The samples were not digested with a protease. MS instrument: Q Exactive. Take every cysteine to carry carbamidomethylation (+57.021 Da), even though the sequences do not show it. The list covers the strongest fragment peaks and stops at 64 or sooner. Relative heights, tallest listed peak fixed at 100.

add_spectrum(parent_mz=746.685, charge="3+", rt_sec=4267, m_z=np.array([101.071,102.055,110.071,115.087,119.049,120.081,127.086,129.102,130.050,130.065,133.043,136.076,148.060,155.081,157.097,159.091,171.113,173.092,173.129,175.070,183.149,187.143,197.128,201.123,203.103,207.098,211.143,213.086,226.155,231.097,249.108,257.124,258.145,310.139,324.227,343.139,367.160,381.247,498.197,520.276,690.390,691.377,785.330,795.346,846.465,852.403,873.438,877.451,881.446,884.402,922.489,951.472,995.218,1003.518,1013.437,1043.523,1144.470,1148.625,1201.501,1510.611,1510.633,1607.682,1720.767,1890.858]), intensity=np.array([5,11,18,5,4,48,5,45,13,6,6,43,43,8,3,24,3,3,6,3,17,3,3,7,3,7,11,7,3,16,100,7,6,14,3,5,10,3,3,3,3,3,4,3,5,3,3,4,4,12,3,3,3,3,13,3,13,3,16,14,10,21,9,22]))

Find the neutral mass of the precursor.
A neutral mass of 2237.033 Da follows from (m/z − 1.00728) × 3.

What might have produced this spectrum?
#1 SSWWTHVEMGPPDPILGVTE (prob. 90%)

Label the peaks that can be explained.
102.055 is E immonium, 110.071 is H immonium, 127.086 is internal-GP-28, 129.102 is internal-GV-28, 130.050 is y1-18, 148.060 is y1, 155.081 is internal-GP, 157.097 is internal-GV, 159.091 is W immonium, 171.113 is internal-LG, 173.129 is internal-VT-28, 175.070 is b2, 183.149 is internal-PI-28, 201.123 is internal-VT, 211.143 is internal-PI, 213.086 is internal-PD, 231.097 is y2-18, 249.108 is y2, 258.145 is internal-GVT, 310.139 is internal-PPD, 324.227 is internal-PIL, 343.139 is b3-18, 367.160 is internal-GPPD, 381.247 is internal-PILG, 520.276 is internal-PPDPI, 785.330 is b6, 795.346 is b14-18^2, 884.402 is b7, 922.489 is y9-18, 1013.437 is b8, 1144.470 is b9, 1201.501 is b10, 1510.633 is b13, 1607.682 is b14, 1720.767 is b15, 1890.858 is b17

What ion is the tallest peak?
That's y2 at m/z 249.108, in other words the last 2 residues (TE), charge 1+.

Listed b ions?
b2, b6, b7, b8, b9, b10, b13, b14, b15 and b17.